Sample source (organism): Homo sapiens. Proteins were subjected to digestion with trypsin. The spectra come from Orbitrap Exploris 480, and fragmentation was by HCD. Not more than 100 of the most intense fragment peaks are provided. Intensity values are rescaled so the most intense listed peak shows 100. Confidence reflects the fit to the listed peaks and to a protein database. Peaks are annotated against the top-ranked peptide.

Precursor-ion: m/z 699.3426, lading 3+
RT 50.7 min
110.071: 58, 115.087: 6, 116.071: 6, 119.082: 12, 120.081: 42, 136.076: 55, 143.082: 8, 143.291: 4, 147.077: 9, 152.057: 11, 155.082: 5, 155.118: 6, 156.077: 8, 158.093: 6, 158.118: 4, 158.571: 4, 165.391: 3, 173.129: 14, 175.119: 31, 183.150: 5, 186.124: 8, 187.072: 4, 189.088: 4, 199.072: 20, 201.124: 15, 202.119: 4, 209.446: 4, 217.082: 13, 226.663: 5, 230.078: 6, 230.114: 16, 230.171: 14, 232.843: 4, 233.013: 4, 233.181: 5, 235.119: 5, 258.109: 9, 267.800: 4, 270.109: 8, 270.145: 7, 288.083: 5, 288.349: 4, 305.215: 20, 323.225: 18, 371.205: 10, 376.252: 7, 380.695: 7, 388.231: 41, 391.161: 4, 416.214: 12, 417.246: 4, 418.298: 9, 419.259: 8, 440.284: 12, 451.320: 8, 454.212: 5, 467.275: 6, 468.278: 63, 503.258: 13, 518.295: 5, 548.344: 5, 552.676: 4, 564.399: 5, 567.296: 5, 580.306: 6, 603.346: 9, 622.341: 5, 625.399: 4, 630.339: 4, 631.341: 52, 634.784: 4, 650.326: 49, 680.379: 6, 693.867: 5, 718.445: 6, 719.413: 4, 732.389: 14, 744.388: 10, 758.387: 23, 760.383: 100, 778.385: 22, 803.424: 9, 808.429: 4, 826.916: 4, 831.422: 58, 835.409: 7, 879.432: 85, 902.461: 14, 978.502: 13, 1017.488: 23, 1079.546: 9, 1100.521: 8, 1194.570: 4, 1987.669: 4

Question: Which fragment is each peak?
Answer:
- y1 +R, 175.119
- y3 +NV, 388.231
- y4 +D, 503.258
- y5 +F, 650.326
- y6 +Q, 778.385
- y7 +T, 879.432
- y8 +V, 978.502
- y9 +T, 1079.546
- y10 +D, 1194.570
- b1 +[TMTpro]-Y, 468.278
- b2 +Y, 631.341
- b3 +E, 760.383
- b4 +A, 831.422
- b5 +A, 902.461
- b6 +D, 1017.488
- y1-NH3, 158.093
- y3-NH3, 371.205
- y6-H2O++, 380.695
- b7-H2O, 1100.521
- a1, 440.284
- a2, 603.346
- a3, 732.389
- a4, 803.424
- int AA-CO, 115.087
- int AA, 143.082
- int TV-CO, 173.129
- int AD, 187.072
- int DT-CO, 189.088
- int DT-H2O, 199.072
- int TV, 201.124
- int TQ-CO, 202.119
- int DT, 217.082
- int DN, 230.078
- int TQ, 230.114
- int AAD, 258.109
- int QFD, 391.161
- F immonium, 120.081
- Y immonium, 136.076
- cleaved tag, 305.215

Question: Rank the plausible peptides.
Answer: [TMTpro]-YYEAADTVTQFDNVR
Confidence: 99%
Alternatives: none found

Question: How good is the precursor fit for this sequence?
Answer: The m/z calculates to 699.3467, so the error is -5.9 ppm.

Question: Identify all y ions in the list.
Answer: y1, y3, y4, y5, y6, y7, y8, y9 and y10.